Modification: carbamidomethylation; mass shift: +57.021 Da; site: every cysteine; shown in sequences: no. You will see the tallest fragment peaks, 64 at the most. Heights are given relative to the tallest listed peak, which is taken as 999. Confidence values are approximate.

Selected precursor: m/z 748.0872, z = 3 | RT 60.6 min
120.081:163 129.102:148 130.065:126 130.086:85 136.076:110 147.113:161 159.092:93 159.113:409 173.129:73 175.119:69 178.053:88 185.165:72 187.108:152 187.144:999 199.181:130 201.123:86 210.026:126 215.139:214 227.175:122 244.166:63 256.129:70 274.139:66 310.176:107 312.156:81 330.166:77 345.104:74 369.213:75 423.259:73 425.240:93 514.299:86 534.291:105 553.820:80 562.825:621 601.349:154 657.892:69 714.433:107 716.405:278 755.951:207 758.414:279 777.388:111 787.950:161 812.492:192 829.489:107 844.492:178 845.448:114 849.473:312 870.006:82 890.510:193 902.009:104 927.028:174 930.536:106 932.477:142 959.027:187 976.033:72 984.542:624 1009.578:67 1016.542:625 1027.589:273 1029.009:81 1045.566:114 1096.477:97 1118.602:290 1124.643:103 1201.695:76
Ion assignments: y11++ (562.83), b10 (1118.60), y7 (716.41), y10 (1027.59), b8 (890.51), a2 (199.18), b2 (227.18), y8 (829.49), y9 (930.54), y11 (1124.64), y10++ (514.30), y11-H2O++ (553.82), int(PTLG) (369.21), y1 (175.12), y10-H2O (1009.58)
Top candidate: LLIQVGHEPMPPTLGTNVLGR, 90%
Calculated mass: 2241.2304 Da
Mass error: +4.2 ppm
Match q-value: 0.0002
Order not shown by the fragments: I3-E8, P9-M10, G15-G20

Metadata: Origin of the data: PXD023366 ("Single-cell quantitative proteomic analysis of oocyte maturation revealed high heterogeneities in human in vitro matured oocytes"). Sample organism: Homo sapiens. Single oocytes lysed in RapiGest, reduced with DTT, alkylated with iodoacetamide, digested with trypsin, desalted on StageTips; label-free LC-MS/MS on a Q Exactive HF. Conditions of this sample: material: oocyte (single cell); time: germinal vesicle stage; treatment: none (immature). The proteins underwent trypsin digestion. Spectra were recorded on Q Exactive HF using HCD fragmentation.